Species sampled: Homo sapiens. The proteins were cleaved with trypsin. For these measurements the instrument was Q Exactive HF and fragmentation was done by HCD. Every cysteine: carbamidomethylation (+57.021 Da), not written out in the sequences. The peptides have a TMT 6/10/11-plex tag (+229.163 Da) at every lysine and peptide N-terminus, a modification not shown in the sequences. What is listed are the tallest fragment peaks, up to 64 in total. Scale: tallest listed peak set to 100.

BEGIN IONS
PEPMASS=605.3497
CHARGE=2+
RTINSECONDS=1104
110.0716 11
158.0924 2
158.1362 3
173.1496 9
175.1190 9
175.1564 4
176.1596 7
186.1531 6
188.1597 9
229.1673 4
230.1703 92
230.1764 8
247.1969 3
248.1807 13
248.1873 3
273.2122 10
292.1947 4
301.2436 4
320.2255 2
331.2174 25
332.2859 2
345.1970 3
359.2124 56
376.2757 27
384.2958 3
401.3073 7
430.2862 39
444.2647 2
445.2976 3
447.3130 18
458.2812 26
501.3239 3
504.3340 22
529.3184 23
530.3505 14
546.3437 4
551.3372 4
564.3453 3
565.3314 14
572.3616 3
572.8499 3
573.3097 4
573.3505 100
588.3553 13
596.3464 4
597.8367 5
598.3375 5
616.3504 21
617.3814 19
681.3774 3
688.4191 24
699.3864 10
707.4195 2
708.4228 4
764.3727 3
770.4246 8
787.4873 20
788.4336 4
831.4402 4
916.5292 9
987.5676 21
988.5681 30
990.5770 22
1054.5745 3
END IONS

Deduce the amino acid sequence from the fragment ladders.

From precursor m/z 605.3497 and charge 2+, the neutral mass comes to 1208.685 Da.

y series, read from the C-terminus, starting from water plus a proton (19.018):
y1 376.2757: +357.2579 = K(+229.16)
y2 447.3130: +71.0373 = A
y4 681.3774: +234.0644 = a gap that fits M(+15.99) + S (order open)
Last y ion to whole peptide (MH+): 528.31 = a gap that fits L/I + W, after taking off the terminal +229.16 (order open)

b ions, from the N-terminus, starting at a proton (1.007):
b1 359.2124: +358.2051 = E with the terminal +229.16
b2 458.2812: +99.0688 = V
b3 529.3184: +71.0372 = A
b4 616.3504: +87.0320 = S
Step from the last b ion to MH+ less water: 575.33 = an unread stretch

The complement of y 447.3130 lies 147.04 from b 616.3504: M(+15.99)

Peptide match EVASM[+15.9949]AK; calc. mass 1208.684 Da.

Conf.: very strong, 99%
Matched peaks:
573.3505 → prec-CH4SO++
230.1703 → whole tag
359.2124 → b1
430.2862 → a2
376.2757 → y1
458.2812 → b2
331.2174 → a1
688.4191 → y5-CH4SO
529.3184 → b3
616.3504 → b4
787.4873 → y6-CH4SO
617.3814 → y4-CH4SO
447.3130 → y2
530.3505 → y3-CH4SO
588.3553 → a4
699.3864 → b5-CH4SO
770.4246 → b6-CH4SO
598.3375 → b4-H2O
596.3464 → prec-H2O++
501.3239 → a3
681.3774 → y4